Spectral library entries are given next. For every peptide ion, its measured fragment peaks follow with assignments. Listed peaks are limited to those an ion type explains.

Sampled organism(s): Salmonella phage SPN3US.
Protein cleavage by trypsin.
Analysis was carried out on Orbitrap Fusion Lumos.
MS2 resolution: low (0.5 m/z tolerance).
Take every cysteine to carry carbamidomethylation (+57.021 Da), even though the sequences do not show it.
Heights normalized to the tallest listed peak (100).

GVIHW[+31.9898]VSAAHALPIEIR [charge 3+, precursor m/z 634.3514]
110.2	68	imm(H)
157.2	12	b2
175.2	20	y1
209.3	11	y3 2+
288.3	35	y2
314.4	11	y5 2+
407.4	9	b4
475.1	24	y8 2+
545.0	33	y14 3+
546.2	79	y10 2+ or b10 2+
581.7	61	b11 2+
589.7	11	y11 2+
625.5	14	b5
627.5	100	y5
628.6	43	y5 iso1
638.2	18	b12 2+
740.5	39	y6
741.6	18	y6 iso1
748.2	25	y13 2+
798.6	8	b15-H2O 2+
811.5	42	b7 or y7
816.8	39	y14 2+
873.3	10	y15 2+
948.6	9	y8
953.5	29	b9
954.5	18	b9 iso1
Certainty: high, 90%